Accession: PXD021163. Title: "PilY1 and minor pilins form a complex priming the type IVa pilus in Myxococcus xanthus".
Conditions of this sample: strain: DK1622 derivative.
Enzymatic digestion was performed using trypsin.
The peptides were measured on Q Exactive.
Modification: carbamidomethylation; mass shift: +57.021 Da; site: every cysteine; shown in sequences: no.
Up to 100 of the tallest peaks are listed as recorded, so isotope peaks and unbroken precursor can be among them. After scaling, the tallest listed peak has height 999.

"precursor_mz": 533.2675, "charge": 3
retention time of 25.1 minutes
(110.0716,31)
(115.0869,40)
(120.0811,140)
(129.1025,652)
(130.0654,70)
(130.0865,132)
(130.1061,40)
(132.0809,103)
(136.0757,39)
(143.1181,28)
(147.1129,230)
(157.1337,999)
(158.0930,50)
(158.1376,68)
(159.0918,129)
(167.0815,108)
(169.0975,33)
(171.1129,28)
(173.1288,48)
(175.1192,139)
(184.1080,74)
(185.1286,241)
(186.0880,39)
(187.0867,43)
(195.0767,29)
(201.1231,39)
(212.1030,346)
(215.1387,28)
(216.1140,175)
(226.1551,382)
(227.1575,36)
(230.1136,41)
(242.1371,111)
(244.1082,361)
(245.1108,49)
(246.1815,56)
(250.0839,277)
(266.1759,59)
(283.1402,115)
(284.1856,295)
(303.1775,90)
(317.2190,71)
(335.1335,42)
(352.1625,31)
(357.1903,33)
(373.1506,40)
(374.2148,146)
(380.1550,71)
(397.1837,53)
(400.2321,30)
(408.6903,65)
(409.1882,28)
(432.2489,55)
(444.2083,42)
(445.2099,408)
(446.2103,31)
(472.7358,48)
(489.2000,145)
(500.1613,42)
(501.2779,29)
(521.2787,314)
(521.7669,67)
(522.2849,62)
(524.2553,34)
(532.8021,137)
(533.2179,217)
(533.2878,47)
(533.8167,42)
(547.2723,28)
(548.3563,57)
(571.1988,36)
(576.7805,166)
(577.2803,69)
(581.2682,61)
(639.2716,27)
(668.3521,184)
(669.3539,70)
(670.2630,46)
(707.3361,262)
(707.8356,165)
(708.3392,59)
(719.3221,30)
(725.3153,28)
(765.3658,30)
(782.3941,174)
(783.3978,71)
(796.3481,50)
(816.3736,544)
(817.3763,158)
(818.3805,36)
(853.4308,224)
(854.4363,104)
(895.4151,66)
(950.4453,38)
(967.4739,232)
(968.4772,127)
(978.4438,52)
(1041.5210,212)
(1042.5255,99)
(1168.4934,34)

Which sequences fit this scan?
ALGWEPKPGDDDAVK (confidence 99%)

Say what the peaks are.
y1 +K: 147.11
y2 +V: 246.18
y3 +A: 317.22
y4 +D: 432.25
y5 +D: 547.27
y7 +GD: 719.32
y8 +P: 816.37
y8++: 408.69
y9++ +K: 472.74
y10 +P: 1041.52
y13++ +GWE: 707.34
b2 +AL: 185.13
y1-H2O: 129.10
y1-NH3: 130.09
y11-H2O++: 576.78
a2: 157.13
internal LGW: 357.19
internal GWE: 373.15
internal PGDDD: 500.16
internal PGDDDA: 571.20
Imm-W: 159.09
y1-H2O M+1: 130.11
a2 M+1: 158.14
y8++ M+1: 409.19
y11-H2O++ M+1: 577.28
y13++ M+1: 707.84
y13++ M+2: 708.34
y8 M+1: 817.38
y8 M+2: 818.38
y10 M+1: 1042.53

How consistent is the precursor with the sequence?
m/z calculated: 533.2667. Resulting error: +1.4 ppm.